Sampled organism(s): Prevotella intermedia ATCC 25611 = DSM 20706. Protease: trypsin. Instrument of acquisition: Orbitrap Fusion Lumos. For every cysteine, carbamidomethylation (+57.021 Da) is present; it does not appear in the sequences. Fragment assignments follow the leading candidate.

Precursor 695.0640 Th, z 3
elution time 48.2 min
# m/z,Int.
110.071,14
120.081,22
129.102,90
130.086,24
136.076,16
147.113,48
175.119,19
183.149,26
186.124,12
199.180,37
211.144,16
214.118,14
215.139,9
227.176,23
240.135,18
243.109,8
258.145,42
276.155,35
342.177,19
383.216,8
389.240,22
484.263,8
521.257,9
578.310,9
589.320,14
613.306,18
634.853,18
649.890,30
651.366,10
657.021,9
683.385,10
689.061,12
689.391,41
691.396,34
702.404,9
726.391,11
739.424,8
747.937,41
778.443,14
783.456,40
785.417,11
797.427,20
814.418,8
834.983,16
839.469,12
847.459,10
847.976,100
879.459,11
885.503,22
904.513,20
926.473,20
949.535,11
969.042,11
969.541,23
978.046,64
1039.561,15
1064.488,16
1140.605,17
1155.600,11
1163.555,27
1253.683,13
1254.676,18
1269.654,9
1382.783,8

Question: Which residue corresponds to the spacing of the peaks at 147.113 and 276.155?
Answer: The distance between the peaks is 129.042, which fits the residue mass of glutamate (E), 129.043.

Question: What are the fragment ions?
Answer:
y1-H2O 129.102
y1-NH3 130.086
y1 147.113
b2 186.124
int LL-CO 199.180
int TL 215.139
int LL 227.176
y2-H2O 258.145
y2 276.155
y3 389.240
b10 2+ 578.310
y5 589.320
b11 2+ 634.853
y11 2+ 649.890
prec-H2O 3+ 689.061
prec-NH3 3+ 689.391
b12 2+ 691.396
y6 702.404
b13-NH3 2+ 739.424
b13 2+ 747.937
y13 2+ 778.443
b14 2+ 783.456
b7 785.417
y14 2+ 834.983
b15-NH3 2+ 839.469
b15 2+ 847.976
y15 2+ 885.503
b16 2+ 904.513
y16 2+ 949.535
b17 2+ 969.042
y17-NH3 2+ 969.541
y17 2+ 978.046

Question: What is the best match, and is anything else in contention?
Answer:
1) KGQTLQEVRDLLLAEIEK | 0.99